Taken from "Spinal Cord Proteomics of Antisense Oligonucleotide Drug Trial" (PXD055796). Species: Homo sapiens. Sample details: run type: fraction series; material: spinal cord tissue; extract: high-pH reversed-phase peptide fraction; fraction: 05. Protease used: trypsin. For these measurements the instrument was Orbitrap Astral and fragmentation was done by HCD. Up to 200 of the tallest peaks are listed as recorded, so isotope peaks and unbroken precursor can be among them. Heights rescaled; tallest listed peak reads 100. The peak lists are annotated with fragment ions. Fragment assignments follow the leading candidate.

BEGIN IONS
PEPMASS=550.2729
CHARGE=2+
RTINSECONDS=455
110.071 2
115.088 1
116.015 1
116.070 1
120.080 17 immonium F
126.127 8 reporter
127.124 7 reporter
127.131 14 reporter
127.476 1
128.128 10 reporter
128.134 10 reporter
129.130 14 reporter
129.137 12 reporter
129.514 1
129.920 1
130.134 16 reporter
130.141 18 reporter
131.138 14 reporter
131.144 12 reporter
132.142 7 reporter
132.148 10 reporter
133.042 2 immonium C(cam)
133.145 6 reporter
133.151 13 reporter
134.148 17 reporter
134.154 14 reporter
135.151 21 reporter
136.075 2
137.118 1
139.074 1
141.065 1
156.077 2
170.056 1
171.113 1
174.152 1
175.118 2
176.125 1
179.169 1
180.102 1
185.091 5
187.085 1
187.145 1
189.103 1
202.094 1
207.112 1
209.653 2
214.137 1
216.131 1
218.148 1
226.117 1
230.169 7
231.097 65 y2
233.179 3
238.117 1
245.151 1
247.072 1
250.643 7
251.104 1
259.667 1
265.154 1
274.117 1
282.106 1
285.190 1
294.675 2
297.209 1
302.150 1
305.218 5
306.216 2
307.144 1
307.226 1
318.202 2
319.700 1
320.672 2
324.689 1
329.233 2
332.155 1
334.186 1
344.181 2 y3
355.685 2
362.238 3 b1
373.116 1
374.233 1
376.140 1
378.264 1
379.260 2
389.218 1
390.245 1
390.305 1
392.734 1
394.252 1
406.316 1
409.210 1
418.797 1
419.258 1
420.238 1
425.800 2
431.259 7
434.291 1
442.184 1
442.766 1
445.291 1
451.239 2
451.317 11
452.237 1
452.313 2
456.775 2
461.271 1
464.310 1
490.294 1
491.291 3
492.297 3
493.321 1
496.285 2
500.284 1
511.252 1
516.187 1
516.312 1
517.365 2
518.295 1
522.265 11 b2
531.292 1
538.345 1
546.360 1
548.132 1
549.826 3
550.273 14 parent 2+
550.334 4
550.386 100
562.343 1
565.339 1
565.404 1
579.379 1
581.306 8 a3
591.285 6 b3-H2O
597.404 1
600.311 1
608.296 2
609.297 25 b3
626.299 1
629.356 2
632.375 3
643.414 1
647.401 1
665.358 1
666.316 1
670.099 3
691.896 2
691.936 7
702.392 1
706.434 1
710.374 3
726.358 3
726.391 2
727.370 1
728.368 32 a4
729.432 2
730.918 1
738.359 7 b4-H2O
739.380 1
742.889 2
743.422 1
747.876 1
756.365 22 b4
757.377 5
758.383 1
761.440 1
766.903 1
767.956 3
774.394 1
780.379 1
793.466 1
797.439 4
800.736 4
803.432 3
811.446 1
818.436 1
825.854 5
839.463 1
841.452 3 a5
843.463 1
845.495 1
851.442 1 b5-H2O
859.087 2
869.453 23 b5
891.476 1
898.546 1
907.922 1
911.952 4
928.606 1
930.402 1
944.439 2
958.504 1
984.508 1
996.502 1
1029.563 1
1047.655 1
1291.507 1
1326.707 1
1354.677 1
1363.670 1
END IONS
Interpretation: [TMTpro]-GC[Carbamidomethyl]SFLPD (85%); another sequence or form (15%)
Modifications: a TMTpro tag on the N-terminus and carbamidomethylation on C2; Molecular formula: C42[13C]7H75N9[15N]2O15S; Calculated mass: 1098.5340 Da; Precursor error: -2.5 ppm; Matched intensity: 56%; Backbone bonds with an ion: 5 of 6; Organism: Homo sapiens; Neutral mass: 1098.531 Da; Residues the ladder does not order: P6-D7